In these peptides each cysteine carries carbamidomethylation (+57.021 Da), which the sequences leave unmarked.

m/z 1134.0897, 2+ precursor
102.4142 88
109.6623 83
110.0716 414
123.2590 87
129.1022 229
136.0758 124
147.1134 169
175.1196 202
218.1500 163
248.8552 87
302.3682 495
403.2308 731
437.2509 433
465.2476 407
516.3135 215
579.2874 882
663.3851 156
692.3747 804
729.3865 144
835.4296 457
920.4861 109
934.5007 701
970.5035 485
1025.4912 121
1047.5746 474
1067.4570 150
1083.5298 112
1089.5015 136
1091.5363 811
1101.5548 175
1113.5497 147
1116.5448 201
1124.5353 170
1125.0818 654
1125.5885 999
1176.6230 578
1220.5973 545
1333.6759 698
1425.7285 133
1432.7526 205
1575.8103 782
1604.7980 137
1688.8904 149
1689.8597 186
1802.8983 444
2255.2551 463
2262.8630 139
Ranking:
1. (+43.01)-LGEHNIKVLEGNEQFINAAK: confident
PTMs: carbamylation on the N-terminus | Formula: C99H159N29O32 | Theoretical neutral mass: 2266.1706 Da | Explained intensity: 52% | Protein match: Trypsin-3 (PRSS3, P35030) | Protein positions: 130-149 | Protein's organism: Homo sapiens | Neutral mass: 2266.165 Da
Interpreted peaks: 1125.59 is precursor-NH3++ | 1091.54 is y10+ | 403.23 is y4+ | 934.50 is b8+ | 1333.68 is y12+ | 1125.08 is precursor-H2O++ | 1176.62 is b10+ | 1220.60 is y11+ | 1047.57 is b9+ | 835.43 is b7+ | 110.07 is H immonium | 129.10 is a1+ | 516.31 is y5+ | 1432.75 is y13+ | 147.11 is y1+ | 218.15 is y2+ | 663.39 is y6+ | 1604.80 is b14+ | 920.49 is y8+

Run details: Sample organism: Homo sapiens. Recorded for this sample: material: cultured breast cancer cells. The protein sample was treated with trypsin for digestion. Fragmentation was carried out by HCD.